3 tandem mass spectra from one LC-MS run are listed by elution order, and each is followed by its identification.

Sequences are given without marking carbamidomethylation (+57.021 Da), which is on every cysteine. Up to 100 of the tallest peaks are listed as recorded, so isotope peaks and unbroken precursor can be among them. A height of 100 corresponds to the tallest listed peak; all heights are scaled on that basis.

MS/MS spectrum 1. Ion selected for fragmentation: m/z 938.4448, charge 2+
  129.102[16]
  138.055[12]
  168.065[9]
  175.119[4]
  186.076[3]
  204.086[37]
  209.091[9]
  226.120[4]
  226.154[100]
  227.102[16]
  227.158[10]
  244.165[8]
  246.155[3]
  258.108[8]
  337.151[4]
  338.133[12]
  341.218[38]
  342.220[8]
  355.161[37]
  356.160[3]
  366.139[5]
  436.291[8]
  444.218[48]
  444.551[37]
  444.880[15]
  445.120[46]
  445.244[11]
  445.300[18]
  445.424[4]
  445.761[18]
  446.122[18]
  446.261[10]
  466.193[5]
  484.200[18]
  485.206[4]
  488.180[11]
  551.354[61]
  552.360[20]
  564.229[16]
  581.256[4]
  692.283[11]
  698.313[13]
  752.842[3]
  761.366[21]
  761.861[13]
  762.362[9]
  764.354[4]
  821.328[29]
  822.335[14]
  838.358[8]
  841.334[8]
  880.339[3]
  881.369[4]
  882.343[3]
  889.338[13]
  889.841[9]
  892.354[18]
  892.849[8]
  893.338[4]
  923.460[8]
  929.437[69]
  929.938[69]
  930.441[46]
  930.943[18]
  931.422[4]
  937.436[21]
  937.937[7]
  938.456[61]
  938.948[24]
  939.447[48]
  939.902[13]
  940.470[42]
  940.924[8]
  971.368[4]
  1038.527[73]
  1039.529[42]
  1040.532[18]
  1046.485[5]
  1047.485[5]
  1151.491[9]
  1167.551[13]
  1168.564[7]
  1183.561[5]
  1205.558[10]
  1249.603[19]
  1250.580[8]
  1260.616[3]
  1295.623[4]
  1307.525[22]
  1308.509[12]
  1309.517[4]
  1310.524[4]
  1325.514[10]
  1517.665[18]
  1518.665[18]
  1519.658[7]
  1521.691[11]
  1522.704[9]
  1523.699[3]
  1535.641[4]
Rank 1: QPEPEQEPGMSDPLPKP - 98%
Peak annotations:
y2 244.165
y3 341.218
y5 551.354
y10 1038.527
y12 1295.623
y14²⁺ 761.366
b2 226.120
b3 355.161
b5 581.256
b7 838.358
y2-H2O 226.154
y4-H2O 436.291
y9-H2O 923.460
b2-NH3 209.091
b3-H2O 337.151
b3-NH3 338.133
b5-NH3 564.229
b6-NH3 692.283
b7-NH3 821.328
b12-H2O 1307.525
b12-NH3 1308.509
b14-H2O 1517.665
prec-H2O²⁺ 929.437
PE internal 227.102
EQ internal 258.108
EPEQ internal 484.200
PGMSD internal 488.180
y2-H2O+i 227.158
y3+i 342.220
EPEQ internal+i 485.206
y5+i 552.360
b7-NH3+i 822.335
prec-H2O²⁺+i 929.938
prec-H2O²⁺+2i 930.441
prec-H2O²⁺+3i 930.943
y10+i 1039.529
y10+2i 1040.532
b12-NH3+i 1309.517
b12-NH3+2i 1310.524
b14-H2O+i 1518.665
b14-H2O+2i 1519.658

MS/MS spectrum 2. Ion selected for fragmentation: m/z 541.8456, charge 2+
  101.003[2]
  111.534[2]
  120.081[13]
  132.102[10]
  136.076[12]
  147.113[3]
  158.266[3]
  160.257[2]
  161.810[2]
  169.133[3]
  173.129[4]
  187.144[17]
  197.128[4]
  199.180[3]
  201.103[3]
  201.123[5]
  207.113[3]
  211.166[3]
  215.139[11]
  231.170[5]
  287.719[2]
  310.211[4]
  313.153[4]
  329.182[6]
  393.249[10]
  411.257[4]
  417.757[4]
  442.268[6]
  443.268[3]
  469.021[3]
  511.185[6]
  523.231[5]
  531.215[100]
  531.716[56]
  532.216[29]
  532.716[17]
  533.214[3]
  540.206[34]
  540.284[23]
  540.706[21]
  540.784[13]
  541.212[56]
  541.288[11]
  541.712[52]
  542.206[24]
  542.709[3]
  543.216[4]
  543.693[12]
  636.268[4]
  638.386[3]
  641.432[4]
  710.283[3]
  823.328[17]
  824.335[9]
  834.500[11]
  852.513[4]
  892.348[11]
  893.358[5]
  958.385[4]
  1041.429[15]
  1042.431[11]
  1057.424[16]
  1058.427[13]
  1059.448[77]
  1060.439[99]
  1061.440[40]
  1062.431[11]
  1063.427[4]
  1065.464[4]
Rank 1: TLNIPVLTVI - 90%
Peak annotations:
y1 132.102
y2 231.170
b2 215.139
b3 329.182
b4 442.268
b6 638.386
b8 852.513
b2-H2O 197.128
b8-H2O 834.500
a2 187.144
b4+i 443.268

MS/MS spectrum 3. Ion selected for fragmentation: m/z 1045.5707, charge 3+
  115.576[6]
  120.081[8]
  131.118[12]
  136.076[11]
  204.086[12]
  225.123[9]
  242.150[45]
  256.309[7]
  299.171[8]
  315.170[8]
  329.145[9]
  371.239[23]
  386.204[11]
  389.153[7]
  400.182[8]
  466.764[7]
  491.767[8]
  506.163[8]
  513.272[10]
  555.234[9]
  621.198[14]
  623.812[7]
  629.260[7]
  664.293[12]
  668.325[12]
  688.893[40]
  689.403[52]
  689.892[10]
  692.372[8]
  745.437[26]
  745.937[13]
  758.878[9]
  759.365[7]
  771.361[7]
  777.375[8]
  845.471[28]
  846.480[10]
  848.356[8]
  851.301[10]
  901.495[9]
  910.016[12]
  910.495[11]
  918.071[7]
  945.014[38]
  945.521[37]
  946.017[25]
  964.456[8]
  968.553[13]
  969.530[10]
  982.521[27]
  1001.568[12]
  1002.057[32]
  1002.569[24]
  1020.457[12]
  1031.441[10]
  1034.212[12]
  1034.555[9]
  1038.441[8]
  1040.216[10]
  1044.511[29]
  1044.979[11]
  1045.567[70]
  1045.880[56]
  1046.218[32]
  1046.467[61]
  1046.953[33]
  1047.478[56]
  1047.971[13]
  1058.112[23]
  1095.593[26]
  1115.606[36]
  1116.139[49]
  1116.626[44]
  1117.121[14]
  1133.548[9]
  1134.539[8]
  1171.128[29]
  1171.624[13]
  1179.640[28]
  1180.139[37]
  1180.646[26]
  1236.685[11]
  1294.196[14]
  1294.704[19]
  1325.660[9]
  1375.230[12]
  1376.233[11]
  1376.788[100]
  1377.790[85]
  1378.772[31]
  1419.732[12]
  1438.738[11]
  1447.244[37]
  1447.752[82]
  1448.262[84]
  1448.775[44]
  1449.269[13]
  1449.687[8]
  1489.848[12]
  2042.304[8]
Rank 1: LQGSYDLQDLLAQAELPAILHTELNLQK - 90%
Peak annotations:
y7 845.471
y8 982.521
y8²⁺ 491.767
y9 1095.593
y12 1376.788
y12²⁺ 688.893
y13 1489.848
y13²⁺ 745.437
y17²⁺ 945.014
y18²⁺ 1001.568
y19²⁺ 1058.112
y20²⁺ 1115.606
y21²⁺ 1179.640
y24²⁺ 1375.230
y26²⁺ 1447.244
b2 242.150
b3 299.171
b4 386.204
b6 664.293
b7 777.375
b9 1020.457
b10 1133.548
y21-NH3²⁺ 1171.128
y26-NH3²⁺ 1438.738
b2-NH3 225.123
b7-H2O 759.365
QAE internal 329.145
AQAE internal 400.182
imm. Y 136.076
y13²⁺+i 745.937
y7+i 846.480
y17²⁺+i 945.521
y17²⁺+2i 946.017
y21-NH3²⁺+i 1171.624
y21²⁺+i 1180.139
y21²⁺+2i 1180.646
y12+i 1377.790
y26²⁺+i 1447.752
y26²⁺+2i 1448.262
y26²⁺+3i 1448.775

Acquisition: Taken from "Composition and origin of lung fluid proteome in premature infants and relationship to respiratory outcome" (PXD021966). In terms of species, the sample is from Homo sapiens. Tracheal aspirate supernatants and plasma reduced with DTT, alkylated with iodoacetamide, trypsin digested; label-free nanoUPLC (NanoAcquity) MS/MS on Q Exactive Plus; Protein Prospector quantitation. Experimental condition: material: tracheal aspirate; clinical group: intubated premature infant with lung injury. The proteins had been digested by trypsin. The spectra were recorded with HCD fragmentation.